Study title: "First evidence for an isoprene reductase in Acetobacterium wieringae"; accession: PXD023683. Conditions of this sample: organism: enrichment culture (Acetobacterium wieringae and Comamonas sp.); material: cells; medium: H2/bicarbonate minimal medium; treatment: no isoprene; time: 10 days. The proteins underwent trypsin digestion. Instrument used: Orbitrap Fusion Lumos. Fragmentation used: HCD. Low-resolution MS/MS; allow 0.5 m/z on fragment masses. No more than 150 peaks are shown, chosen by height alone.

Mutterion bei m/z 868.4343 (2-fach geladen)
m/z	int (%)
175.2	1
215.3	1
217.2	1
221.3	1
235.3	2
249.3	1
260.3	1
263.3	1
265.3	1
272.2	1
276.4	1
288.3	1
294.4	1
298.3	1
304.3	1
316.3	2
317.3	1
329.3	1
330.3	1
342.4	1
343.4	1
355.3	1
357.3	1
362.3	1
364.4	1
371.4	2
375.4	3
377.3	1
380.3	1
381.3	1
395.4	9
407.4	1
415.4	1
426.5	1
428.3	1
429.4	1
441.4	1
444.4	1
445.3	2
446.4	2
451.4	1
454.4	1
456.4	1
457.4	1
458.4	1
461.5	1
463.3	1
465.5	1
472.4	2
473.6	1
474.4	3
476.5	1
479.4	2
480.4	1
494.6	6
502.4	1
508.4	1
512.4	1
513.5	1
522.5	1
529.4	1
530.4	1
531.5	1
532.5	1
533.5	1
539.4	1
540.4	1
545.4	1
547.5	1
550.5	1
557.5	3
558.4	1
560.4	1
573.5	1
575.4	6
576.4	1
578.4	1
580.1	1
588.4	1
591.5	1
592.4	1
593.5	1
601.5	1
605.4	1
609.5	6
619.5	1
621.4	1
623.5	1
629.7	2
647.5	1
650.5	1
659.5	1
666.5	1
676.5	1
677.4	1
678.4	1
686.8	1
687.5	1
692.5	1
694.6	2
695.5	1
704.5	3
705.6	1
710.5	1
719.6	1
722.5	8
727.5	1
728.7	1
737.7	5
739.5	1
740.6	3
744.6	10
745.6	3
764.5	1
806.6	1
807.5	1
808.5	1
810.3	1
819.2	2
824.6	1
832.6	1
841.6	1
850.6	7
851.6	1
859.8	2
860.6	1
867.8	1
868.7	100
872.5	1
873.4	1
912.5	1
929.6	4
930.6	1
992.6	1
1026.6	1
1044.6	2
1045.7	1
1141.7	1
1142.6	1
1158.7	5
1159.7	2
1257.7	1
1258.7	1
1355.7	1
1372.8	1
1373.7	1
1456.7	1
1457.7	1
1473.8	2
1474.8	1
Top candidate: VYTDVNDGKPNSGTLR
Conf.: very strong
Mods: none | Chemical formula: C73H118N22O27 | Calculated monoisotopic mass: 1734.8537 Da | Precursor mass error: +0.2 ppm | Order taken from the database: G8-K9, G13-T14
Peak assignments: 744.6 y7, 737.7 y14++, 1158.7 y11, 929.6 y9, 745.6 y7 isotope, 371.4 y3-H2O, 1159.7 y11 isotope, 859.8 p-H2O++, 629.7 y12++, 479.4 b4, 1044.6 y10, 446.4 y4, 819.2 y15++, 235.3 a2, 1473.8 y14, 263.3 b2, 930.6 y9 isotope, 1257.7 y12, 1474.8 y14 isotope, 1372.8 y13, 580.1 y11++, 1141.7 y11-NH3, 1045.7 y10 isotope, 1258.7 y12 isotope, 1373.7 y13 isotope, 533.5 y5, 550.5 a5, 578.4 b5, 175.2 y1, 364.4 b3, 1142.6 y11-NH3 isotope, 727.5 y7-NH3, 647.5 y6, 480.4 b4 isotope, 807.5 b7, 451.4 a4, 692.5 b6, 288.3 y2, 560.4 b5-H2O, 1026.6 y10-H2O, 912.5 y9-NH3, 992.6 b9